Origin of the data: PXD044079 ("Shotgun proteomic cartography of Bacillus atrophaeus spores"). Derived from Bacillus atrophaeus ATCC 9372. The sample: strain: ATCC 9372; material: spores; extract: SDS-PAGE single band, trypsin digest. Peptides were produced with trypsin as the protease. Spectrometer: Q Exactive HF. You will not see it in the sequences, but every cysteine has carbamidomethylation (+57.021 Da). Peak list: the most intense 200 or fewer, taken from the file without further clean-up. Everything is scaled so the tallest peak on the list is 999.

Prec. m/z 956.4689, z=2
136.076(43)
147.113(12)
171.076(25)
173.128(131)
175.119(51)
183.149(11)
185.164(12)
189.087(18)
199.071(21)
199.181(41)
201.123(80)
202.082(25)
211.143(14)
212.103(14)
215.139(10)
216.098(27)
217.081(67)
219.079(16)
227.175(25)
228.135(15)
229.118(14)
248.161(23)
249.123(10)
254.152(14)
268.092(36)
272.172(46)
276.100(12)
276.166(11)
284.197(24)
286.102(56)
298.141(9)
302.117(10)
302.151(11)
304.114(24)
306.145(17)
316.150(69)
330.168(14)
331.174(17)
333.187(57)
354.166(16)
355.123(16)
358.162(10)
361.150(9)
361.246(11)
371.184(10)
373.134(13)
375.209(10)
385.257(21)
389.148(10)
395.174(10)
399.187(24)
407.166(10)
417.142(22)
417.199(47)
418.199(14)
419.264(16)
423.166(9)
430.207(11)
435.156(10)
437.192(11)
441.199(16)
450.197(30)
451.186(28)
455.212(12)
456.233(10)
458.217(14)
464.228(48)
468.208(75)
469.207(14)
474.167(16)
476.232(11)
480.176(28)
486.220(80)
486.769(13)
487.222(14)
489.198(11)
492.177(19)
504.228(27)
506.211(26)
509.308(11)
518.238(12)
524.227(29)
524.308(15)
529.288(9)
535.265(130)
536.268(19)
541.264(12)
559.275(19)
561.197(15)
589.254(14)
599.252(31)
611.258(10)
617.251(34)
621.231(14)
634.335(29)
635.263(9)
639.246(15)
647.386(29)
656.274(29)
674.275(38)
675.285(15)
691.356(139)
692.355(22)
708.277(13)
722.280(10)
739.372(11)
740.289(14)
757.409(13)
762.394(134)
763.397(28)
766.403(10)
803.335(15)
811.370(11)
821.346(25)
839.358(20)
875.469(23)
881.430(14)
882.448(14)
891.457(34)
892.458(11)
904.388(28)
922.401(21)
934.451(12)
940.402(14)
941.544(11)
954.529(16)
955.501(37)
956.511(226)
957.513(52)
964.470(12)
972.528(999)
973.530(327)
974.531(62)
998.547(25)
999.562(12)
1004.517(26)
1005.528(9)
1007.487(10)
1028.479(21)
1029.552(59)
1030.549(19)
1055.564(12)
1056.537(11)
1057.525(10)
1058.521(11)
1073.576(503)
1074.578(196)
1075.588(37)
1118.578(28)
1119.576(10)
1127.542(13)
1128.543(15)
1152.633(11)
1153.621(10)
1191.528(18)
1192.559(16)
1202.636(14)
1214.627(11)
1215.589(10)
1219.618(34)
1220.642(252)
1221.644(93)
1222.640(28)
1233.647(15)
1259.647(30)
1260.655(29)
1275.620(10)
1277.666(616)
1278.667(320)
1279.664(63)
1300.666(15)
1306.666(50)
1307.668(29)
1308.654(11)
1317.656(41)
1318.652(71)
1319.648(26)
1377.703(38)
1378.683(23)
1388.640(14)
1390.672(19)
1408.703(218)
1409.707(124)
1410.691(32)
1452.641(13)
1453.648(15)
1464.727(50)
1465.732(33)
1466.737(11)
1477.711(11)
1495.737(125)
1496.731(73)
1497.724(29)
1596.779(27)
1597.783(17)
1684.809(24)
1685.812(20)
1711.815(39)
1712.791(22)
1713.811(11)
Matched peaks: 175.12 (y1 +R), 276.17 (y2 +T), 333.19 (y3 +G), 464.23 (y4 +M), 535.27 (y5 +A), 634.34 (y6 +V), 691.36 (y7 +G), 762.39 (y8 +A), 875.47 (y9 +L), 972.53 (y10 +P), 486.77 (y10(2+)), 1073.58 (y11 +T), 1220.64 (y12 +F), 1277.67 (y13 +G), 1408.70 (y14 +M), 1495.74 (y15 +S), 1596.78 (y16 +T), 1711.82 (y17 +D), 201.12 (b2 +SI), 316.15 (b3 +D), 417.20 (b4 +T), 504.23 (b5 +S), 635.26 (b6 +M), 839.36 (b8 +GF), 940.40 (b9 +T), 518.24 (y5-NH3), 1055.56 (y11-H2O), 1202.64 (y12-H2O), 1259.65 (y13-H2O), 739.37 (y15-H2O(2+)), 298.14 (b3-H2O), 399.19 (b4-H2O), 486.22 (b5-H2O), 674.28 (b7-H2O), 821.35 (b8-H2O), 922.40 (b9-H2O), 173.13 (a2), 476.23 (a5), 811.37 (a8), 171.08 (TS-H2O internal), 183.15 (PL-CO internal), 189.09 (TS internal), 199.07 (DT-H2O internal), 211.14 (PL internal), 217.08 (DT internal), 219.08 (SM internal), 228.14 (AGV internal), 229.12 (ID internal), 249.12 (FT internal), 276.10 (SMG internal), 286.10 (DTS-H2O internal), 302.15 (VAM internal), 304.11 (DTS internal), 306.15 (GFT internal), 330.17 (IDT internal), 361.15 (AMGT internal), 423.17 (SMGF internal), 435.16 (DTSM internal), 509.31 (PLAGVA internal), 418.20 (b4 M+1), 487.22 (b5-H2O M+1), 536.27 (y5 M+1), 675.29 (b7-H2O M+1), 692.36 (y7 M+1), 763.40 (y8 M+1), 973.53 (y10 M+1), 974.53 (y10 M+2), 1074.58 (y11 M+1), 1075.59 (y11 M+2), 1221.64 (y12 M+1), 1222.64 (y12 M+2), 1260.66 (y13-H2O M+1), 1278.67 (y13 M+1), 1279.66 (y13 M+2), 1409.71 (y14 M+1), 1496.73 (y15 M+1), 1497.72 (y15 M+2), 1597.78 (y16 M+1)
Candidate: SIDTSMGFTPLAGVAMGTR
Confidence: 99%
Elemental formula: C81H134N22O27S2
Matched intensity: 69%
Protein: Acetate kinase (ackA, A0ABN3ZCA5)
Residues: 221-239
Species: Bacillus atrophaeus
Neutral mass: 1910.923 Da
Order not shown by the fragments: S1-I2